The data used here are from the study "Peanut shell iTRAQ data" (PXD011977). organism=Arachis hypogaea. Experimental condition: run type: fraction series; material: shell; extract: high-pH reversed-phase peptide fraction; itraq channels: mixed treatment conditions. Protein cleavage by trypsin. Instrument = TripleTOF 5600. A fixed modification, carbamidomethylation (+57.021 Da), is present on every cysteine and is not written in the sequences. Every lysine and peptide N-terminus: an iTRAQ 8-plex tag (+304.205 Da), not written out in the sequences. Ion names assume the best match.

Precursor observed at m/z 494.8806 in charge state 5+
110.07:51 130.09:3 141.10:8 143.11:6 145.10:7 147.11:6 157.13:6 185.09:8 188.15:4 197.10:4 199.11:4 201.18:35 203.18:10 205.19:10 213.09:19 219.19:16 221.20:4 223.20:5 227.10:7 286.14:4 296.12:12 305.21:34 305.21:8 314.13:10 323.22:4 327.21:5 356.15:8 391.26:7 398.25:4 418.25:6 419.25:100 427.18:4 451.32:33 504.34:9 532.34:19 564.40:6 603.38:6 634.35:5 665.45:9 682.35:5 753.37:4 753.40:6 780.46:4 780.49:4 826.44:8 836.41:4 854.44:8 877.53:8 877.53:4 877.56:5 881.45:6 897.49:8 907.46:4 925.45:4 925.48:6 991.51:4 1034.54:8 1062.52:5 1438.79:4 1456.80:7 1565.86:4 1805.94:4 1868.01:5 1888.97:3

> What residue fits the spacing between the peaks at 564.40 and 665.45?
Gap: 101.05 | Match: threonine (T) | Residue mass: 101.05

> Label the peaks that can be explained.
451.32	y1
564.40	y2
665.45	y3
877.53	y5
1868.01	y14
419.25	b1
532.34	b2
603.38	b3
1456.80	b11
1805.94	b14
634.35	b9-NH3++
1438.79	b11-H2O
1888.97	b15-H2O
391.26	a1
504.34	a2
185.09	internal-PD-CO
199.11	internal-PE-CO
213.09	internal-PD
227.10	internal-PE
296.12	internal-PDT-H2O
314.13	internal-PDT
327.21	internal-IGR
356.15	internal-PEE
398.25	internal-AIGR
427.18	internal-PEEA
110.07	imm. H
305.21	cleaved tag

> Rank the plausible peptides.
NIAIGRPEEATHPDTLK
Probability: 0.99

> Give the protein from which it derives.
Tonoplast intrinsic protein 1 (TIP1, A0A445CQW0), residues 5 to 21 (shared; other genes: 1).

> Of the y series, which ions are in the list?
y1, y2, y3, y5 and y14.

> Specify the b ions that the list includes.
b1, b2, b3, b11 and b14.